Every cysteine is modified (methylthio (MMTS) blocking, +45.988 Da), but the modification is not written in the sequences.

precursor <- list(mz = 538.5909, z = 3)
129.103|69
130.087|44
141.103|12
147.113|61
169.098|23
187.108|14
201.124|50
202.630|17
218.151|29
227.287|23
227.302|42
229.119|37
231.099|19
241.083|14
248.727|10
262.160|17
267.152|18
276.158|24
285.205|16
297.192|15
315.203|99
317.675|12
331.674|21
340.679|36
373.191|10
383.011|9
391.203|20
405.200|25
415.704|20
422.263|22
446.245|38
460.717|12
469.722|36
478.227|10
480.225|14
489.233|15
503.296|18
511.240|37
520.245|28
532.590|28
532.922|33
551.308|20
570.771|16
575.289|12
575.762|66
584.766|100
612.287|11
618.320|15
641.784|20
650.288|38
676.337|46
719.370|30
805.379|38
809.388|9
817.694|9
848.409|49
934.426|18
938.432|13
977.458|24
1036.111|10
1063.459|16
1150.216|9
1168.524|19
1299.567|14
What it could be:
#1 RKHEEEETEMPAK	0.99
Error: -0.4 ppm | Share of listed intensity explained: 72% | Backbone bonds with an ion: 11 of 12 | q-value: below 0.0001 | Observed mass: 1612.751 Da | Residues whose order the peaks leave open: R1-K2
Fragment matches: 129.103 [y1-H2O], 130.087 [y1-NH3], 141.103 [int(PA-CO)], 147.113 [y1], 169.098 [int(PA)], 201.124 [y2-NH3], 202.630 [b3-H2O++], 218.151 [y2], 231.099 [int(ET)], 267.152 [b4-H2O++], 276.158 [b4++], 285.205 [b2], 297.192 [y3-H2O], 315.203 [y3], 331.674 [b5-H2O++], 340.679 [b5++], 405.200 [b6++], 422.263 [b3], 446.245 [y4], 460.717 [b7-H2O++], 469.722 [b7++], 511.240 [b8-H2O++], 520.245 [b8++], 532.590 [parent-H2O+++], 532.922 [parent-NH3+++], 551.308 [b4], 575.289 [y5], 575.762 [b9-H2O++], 584.766 [b9++], 650.288 [b10++], 676.337 [y6], 805.379 [y7], 809.388 [b6], 934.426 [y8], 938.432 [b7], 1063.459 [y9], 1168.524 [b9], 1299.567 [b10]

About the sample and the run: organism=Arabidopsis thaliana. Experimental condition: strain: Col-0; material: seedlings, 7-day-old; extract: streptavidin pull-down of biotinylated proteins, on-bead trypsin digest. The sample was digested using trypsin. MS2 spectra: HCD, acquired on Orbitrap Exploris 480.